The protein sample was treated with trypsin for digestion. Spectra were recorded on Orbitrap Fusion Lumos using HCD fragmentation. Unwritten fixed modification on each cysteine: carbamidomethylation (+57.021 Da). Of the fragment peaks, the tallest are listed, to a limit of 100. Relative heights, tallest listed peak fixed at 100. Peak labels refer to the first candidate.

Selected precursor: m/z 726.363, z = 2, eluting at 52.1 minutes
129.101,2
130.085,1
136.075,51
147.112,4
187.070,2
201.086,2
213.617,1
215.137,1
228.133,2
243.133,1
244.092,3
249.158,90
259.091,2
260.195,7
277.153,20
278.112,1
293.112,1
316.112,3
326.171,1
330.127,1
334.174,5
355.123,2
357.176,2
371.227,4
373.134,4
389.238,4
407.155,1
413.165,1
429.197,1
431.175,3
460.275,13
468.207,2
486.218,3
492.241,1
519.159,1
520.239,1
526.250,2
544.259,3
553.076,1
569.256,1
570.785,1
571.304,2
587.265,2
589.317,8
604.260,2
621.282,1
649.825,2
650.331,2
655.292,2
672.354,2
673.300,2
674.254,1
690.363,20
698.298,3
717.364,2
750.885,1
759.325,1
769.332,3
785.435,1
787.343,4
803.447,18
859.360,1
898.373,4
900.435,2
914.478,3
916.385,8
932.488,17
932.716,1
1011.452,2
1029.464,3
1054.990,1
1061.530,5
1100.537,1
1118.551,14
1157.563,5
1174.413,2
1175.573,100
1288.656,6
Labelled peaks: y1 +K (147.112); y2 +I (260.195); y3 +E (389.238); y4 +A (460.275); y5 +E (589.317); y6 +T (690.363); y7 +L (803.447); y8 +E (932.488); y9 +E (1061.530); y10 +G (1118.551); y11 +G (1175.573); y12 +L (1288.656); b2 +YL (277.153); b3 +G (334.174); b5 +GE (520.239); y1-H2O (129.101); y1-NH3 (130.085); y3-H2O (371.227); y5-H2O (571.304); y6-H2O (672.354); y7-H2O (785.435); y8-H2O (914.478); y10-H2O (1100.537); y11-H2O (1157.563); a2 (249.158); a5 (492.241); precursor-H2O++ (717.364); GE internal (187.070); EA internal (201.086); LT internal (215.137); LGG internal (228.133); EL internal (243.133); GGE internal (244.092); EE internal (259.091); GEE internal (316.112); EAE internal (330.127); LGGE internal (357.176); GGEE internal (373.134); GEEL internal (429.197); TEAE internal (431.175); imm Y (136.075)
Best match: YLGGEELTEAEIK 99%
PTMs: none; Formula: C64H102N14O24; Calculated mass: 1450.7191 Da